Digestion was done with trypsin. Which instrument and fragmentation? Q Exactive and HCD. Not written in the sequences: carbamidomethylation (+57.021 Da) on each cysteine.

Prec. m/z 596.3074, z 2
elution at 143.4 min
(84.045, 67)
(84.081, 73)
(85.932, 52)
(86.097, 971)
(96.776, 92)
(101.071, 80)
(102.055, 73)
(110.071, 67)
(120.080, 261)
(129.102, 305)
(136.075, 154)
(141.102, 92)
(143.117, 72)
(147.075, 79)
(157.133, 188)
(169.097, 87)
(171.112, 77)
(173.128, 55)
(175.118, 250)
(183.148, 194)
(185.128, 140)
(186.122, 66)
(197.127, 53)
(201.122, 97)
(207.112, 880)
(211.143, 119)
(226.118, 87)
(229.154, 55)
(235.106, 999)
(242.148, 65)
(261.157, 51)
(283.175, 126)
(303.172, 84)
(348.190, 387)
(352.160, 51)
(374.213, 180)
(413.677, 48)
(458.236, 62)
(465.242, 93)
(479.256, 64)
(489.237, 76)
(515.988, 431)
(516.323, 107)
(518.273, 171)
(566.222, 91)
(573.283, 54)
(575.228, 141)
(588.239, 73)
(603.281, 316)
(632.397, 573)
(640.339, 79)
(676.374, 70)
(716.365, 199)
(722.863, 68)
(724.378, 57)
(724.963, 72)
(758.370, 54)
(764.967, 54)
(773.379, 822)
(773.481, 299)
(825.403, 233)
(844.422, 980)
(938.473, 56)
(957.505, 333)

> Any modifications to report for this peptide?
Nope.

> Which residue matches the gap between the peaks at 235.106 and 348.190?
Between the peaks lies a gap of 113.084, matching leucine or isoleucine (L/I), for which the residue mass is 113.084.

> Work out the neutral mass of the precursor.
With 1.00728 as the proton mass, (m/z − 1.00728) × 2 = 1190.600 Da.

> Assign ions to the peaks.
175.118 is y1, 303.172 is y2, 374.213 is y3, 489.237 is y4, 603.281 is y5, 716.365 is y6, 773.379 is y7, 844.422 is y8, 957.505 is y9, 479.256 is y9++, 235.106 is b2, 348.190 is b3, 458.236 is b5-H2O, 207.112 is a2, 143.117 is int. GL-CO, 157.133 is int. LA-CO, 171.112 is int. GL, 185.128 is int. LA, 242.148 is int. LAG, 261.157 is int. FL, 84.045 is Q-NH3 immonium, 86.097 is L/I immonium, 101.071 is Q immonium, 120.080 is F immonium

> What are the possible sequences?
SFLAGLNDAQR
Confidence: 99%
Could also be: none in contention